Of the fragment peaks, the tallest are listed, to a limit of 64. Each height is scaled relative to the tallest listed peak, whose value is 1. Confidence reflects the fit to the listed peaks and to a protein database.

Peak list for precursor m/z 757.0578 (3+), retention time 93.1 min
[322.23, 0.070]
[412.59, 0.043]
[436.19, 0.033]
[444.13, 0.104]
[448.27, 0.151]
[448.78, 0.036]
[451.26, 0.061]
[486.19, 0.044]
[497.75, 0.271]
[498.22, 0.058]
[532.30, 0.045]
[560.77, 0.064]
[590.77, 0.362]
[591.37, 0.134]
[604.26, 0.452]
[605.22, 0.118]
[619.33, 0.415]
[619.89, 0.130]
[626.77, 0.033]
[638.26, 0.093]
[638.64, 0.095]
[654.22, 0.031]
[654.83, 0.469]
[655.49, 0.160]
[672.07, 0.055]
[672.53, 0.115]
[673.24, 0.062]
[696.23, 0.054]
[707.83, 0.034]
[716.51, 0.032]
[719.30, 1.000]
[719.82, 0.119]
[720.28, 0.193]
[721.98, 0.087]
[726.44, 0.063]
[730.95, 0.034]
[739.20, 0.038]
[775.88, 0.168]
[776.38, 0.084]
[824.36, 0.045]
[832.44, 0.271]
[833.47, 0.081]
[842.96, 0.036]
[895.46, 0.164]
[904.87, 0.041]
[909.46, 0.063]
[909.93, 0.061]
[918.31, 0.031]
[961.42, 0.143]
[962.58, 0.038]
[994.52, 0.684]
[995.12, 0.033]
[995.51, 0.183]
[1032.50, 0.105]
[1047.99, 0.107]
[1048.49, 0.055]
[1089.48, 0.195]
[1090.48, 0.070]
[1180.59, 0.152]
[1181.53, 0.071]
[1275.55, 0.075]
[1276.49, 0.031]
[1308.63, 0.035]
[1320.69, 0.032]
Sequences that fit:
1. (tmtpro)-QVYEAVWGAELDPANFR | 0.99
Mods: a TMTpro tag on the N-terminus
Molecular formula: C98[13C]7H154N24[15N]2O30
Order taken from the database: Q1-V2, Y3-A5, P13-A14
Annotation:
  322.23 y(2)
  436.19 y(3)
  604.26 y(5)
  719.30 y(6)
  832.44 y(7)
  961.42 y(8)
  1032.50 y(9)
  1089.48 y(10)
  1275.55 y(11)
  638.64 y(11)++
  532.30 b(2)
  895.46 b(5)
  448.27 b(5)++
  994.52 b(6)
  497.75 b(6)++
  1180.59 b(7)
  590.77 b(7)++
  619.33 b(8)++
  1308.63 b(9)
  654.83 b(9)++
  719.82 b(10)++
  775.88 b(11)++
  1047.99 b(16)++
  909.93 y(16)-H2O++
  605.22 y(5) 13C
  962.58 y(8) 13C
  1090.48 y(10) 13C
  1181.53 b(7) 13C
  1276.49 y(11) 13C

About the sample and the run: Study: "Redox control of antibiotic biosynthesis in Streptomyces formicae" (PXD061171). Sample origin: Streptomyces formicae. Digested with trypsin. Measured on Orbitrap Eclipse (CID). Fragments were measured at unit resolution, so match them within 0.5 m/z.